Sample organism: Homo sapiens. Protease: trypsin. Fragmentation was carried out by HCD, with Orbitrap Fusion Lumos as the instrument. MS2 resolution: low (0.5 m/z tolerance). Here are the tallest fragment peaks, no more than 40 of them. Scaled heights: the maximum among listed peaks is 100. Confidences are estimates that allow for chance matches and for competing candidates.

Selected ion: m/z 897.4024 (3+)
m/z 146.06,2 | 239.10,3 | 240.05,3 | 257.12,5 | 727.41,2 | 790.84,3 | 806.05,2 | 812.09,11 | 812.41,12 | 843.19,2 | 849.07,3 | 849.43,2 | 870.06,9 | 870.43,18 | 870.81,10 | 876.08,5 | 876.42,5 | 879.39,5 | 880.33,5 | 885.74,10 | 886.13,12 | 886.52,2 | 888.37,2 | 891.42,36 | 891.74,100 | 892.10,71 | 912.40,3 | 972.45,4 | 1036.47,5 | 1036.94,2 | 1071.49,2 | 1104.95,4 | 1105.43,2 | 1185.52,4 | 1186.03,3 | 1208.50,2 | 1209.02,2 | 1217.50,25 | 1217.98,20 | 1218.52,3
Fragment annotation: 727.41 y12(2+); 1036.47 y19(2+); 1104.95 y20(2+) +H; 1217.50 y22(2+) +PQ; 812.09 y22(3+); 257.12 b2 +QQ; 880.33 b8; 239.10 b2-18; 891.74 p-18(3+)
Candidate: QQPQHSSSSNGVKM(+15.99)ENDESAKEEK (prob. 90%)
Mods: oxidation on M14 | Chemical formula: C106H172N34O46S | Precursor error: -1.2 ppm | Matched intensity: 38% | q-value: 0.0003 | Species: Homo sapiens